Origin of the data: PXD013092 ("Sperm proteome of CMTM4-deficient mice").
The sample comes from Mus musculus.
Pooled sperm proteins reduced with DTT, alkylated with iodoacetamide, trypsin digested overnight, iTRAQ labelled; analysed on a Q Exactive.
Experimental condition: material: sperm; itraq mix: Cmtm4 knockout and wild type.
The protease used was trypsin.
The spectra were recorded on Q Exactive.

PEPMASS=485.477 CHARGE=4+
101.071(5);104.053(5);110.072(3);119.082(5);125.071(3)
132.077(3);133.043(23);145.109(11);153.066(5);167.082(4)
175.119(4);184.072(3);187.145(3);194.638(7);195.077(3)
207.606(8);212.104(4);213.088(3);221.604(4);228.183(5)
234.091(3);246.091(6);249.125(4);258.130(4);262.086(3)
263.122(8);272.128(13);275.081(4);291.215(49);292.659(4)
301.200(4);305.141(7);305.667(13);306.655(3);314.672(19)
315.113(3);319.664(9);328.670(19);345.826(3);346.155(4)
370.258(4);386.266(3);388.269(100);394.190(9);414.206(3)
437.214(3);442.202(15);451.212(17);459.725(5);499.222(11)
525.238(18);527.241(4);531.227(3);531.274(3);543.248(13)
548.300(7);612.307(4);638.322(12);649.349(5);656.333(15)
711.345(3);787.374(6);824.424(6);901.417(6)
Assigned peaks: 101.071 = imm Q, 104.053 = imm M, 110.072 = imm H, 133.043 = imm C(cam), 145.109 = cleaved tag, 194.638 = y2²⁺, 221.604 = b2²⁺, 234.091 = int. C[+57.0215]T-CO, 246.091 = int. MN, 262.086 = int. C[+57.0215]T, 263.122 = b3-H2O²⁺, 272.128 = b3²⁺, 275.081 = int. NC[+57.0215], 291.215 = y1, 305.141 = b1, 319.664 = b4-H2O²⁺, 328.670 = b4²⁺, 370.258 = y2-H2O, 388.269 = y2, 394.190 = b5²⁺, 414.206 = a2, 442.202 = b2, 451.212 = b6²⁺, 525.238 = b3-H2O, 531.227 = b7²⁺, 531.274 = y3-NH3, 543.248 = b3, 548.300 = y3, 638.322 = b4-H2O, 649.349 = y4, 656.333 = b4, 787.374 = b5, 901.417 = b6
Top candidate: [+144.1021]-C[+57.0215]HTIMNC[+57.0215]TQTC[+57.0215]PK[+144.1021]
ID confidence: very high
Modifications: an iTRAQ 4-plex tag on the N-terminus, carbamidomethylation on C1, carbamidomethylation on C7, carbamidomethylation on C11 and an iTRAQ 4-plex tag on K13
Bond coverage: 11 of 12
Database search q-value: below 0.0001